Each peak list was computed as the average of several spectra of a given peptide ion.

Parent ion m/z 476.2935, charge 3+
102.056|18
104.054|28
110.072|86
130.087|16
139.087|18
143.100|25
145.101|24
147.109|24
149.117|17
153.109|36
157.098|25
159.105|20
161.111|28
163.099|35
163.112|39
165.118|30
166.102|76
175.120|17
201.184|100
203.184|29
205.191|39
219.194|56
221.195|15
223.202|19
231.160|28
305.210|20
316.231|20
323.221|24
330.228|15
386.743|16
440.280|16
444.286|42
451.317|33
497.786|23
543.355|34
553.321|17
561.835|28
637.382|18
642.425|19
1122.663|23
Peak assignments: 451.317: y1 +K[iTRAQ8plex] | 637.382: y3 +GE | 231.160: b1^2 +[iTRAQ8plex]-R | 330.228: b3^2 +VV | 543.355: b2-17 | 642.425: b3-17 | 386.743: b4-18^2 | 102.056: Imm-E | 104.054: Imm-M | 305.210: intact tag
Call: [iTRAQ8plex]-RVVMGEK[iTRAQ8plex] - 0.99
Modifications: an iTRAQ 8-plex tag on the N-terminus and an iTRAQ 8-plex tag on K7
Chemical formula: C48[13C]14H111N17[15N]2O16S
Theoretical neutral mass: 1425.8587 Da
Intensity explained: 19%
Bonds covered: 4 of 6
Organism: Escherichia coli
Residues whose order the peaks leave open: G5-E6

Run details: The sample material stems from Escherichia coli. Fragmentation type: HCD.